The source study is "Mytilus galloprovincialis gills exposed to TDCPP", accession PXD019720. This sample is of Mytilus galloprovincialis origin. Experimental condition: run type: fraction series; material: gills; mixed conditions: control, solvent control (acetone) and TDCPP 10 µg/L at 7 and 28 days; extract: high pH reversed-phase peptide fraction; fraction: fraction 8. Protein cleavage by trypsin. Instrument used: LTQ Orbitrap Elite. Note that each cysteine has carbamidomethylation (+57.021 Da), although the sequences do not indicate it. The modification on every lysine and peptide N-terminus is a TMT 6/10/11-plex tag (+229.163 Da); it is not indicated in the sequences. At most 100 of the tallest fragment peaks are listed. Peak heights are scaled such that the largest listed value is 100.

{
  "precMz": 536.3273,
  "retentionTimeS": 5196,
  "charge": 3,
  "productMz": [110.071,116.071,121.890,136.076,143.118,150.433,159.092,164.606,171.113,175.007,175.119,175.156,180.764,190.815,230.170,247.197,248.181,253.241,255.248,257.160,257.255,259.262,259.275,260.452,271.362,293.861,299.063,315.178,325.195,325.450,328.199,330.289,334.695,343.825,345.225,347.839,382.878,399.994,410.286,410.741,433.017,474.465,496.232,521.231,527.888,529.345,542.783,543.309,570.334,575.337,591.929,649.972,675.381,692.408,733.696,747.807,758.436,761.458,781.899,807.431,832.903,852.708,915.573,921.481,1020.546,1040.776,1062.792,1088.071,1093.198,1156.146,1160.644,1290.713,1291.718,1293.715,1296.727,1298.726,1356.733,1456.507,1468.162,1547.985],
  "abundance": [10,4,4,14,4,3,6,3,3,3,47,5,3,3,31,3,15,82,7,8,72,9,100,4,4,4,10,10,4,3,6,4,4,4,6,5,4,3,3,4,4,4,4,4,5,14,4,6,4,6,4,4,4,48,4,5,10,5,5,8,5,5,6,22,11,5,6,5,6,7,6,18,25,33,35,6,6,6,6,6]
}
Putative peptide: KVNDYALAVR [99%]
Modified residues: only the fixed ones | Cleavages seen: 8 of 9 | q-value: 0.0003 | Protein: Cytochrome c oxidase subunit 5A, mitochondrial (MGAL_10B070597, A0A8B6C1B9) | Position in protein: 155-164 | Organism: Mytilus galloprovincialis
Labelled peaks:
- y1, 175.119
- y3, 345.225
- y5, 529.345
- y6, 692.408
- y7, 807.431
- y8, 921.481
- y9, 1020.546
- b4, 915.573
- b6^2+, 575.337
- y2-NH3, 257.160
- y3-NH3, 328.199
- y6-NH3, 675.381
- imm(Y), 136.076
- cleaved tag, 230.170